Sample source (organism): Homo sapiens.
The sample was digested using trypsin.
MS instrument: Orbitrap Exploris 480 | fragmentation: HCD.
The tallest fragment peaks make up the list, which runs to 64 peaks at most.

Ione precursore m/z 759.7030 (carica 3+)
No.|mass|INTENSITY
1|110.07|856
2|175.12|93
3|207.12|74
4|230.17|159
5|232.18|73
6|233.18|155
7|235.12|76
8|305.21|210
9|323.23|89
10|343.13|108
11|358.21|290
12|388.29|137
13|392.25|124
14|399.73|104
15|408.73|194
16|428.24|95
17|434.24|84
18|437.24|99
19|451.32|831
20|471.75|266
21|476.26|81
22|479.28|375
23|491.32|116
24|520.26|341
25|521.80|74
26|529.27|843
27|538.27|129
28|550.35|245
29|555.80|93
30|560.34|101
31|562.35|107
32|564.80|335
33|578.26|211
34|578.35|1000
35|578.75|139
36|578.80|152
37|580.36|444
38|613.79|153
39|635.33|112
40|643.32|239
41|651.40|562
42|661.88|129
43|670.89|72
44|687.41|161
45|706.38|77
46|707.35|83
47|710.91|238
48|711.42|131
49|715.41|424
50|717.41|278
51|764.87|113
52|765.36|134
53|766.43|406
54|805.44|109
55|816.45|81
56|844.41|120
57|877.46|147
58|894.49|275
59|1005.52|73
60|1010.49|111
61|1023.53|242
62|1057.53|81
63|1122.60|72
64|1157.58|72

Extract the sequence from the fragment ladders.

Precursor m/z 759.7030, charge 3+, neutral mass 2276.087 Da.

y series read C-terminus first; origin at water plus a proton (19.018):
y1 451.32: +432.30 = K(+304.21)
y2 580.36: +129.04 = E
y3 651.40: +71.04 = A
y4 766.43: +115.03 = D
y5 894.49: +128.06 = Q
y6 1023.53: +129.04 = E
y7 1122.60: +99.07 = V
From the last y ion up to MH+: 1154.49 = a gap, not read here

Series: b; read from: N-terminus; start: a proton (1.007):
b1 392.25: +391.24 = S with the terminal +304.21
b2 479.28: +87.03 = S
b3 578.35: +99.07 = V
b4 715.41: +137.06 = H
b5 816.45: +101.04 = T

Joining the ladders at b 816.45 and y 1122.60: 339.05 = a gap, not read here

So far the sequence reads (tmtpro)-SSVHT{339.05}VEQDAEK(tmtpro), with masses in place of the unread parts.

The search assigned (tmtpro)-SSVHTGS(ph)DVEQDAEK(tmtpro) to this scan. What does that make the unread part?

- GS(ph)D: calculated 339.047, observed 339.05
Total: 2276.082 Da calculated, 2276.087 Da from the precursor.

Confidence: 0.95
Annotation:
m/z 451.32: y1+
m/z 580.36: y2+
m/z 651.40: y3+
m/z 766.43: y4+
m/z 894.49: y5+
m/z 1023.53: y6+
m/z 1122.60: y7+
m/z 392.25: b1+
m/z 479.28: b2+
m/z 578.35: b3+
m/z 715.41: b4+
m/z 358.21: b4++
m/z 816.45: b5+
m/z 408.73: b5++
m/z 437.24: b6++
m/z 578.26: b8++
m/z 562.35: y2-H2O+
m/z 877.46: y5-NH3+
m/z 1005.52: y6-H2O+
m/z 560.34: b3-H2O+
m/z 399.73: b5-H2O++
m/z 428.24: b6-H2O++
m/z 471.75: b7-H3PO4++
m/z 1057.53: b8-H3PO4+
m/z 529.27: b8-H3PO4++
m/z 578.80: b9-H3PO4++
m/z 643.32: b10-H3PO4++
m/z 707.35: b11-H3PO4++
m/z 764.87: b12-H3PO4++
m/z 550.35: a3+
m/z 687.41: a4+
m/z 110.07: immonium H
m/z 305.21: whole tag
m/z 765.36: b12-H3PO4++ isotope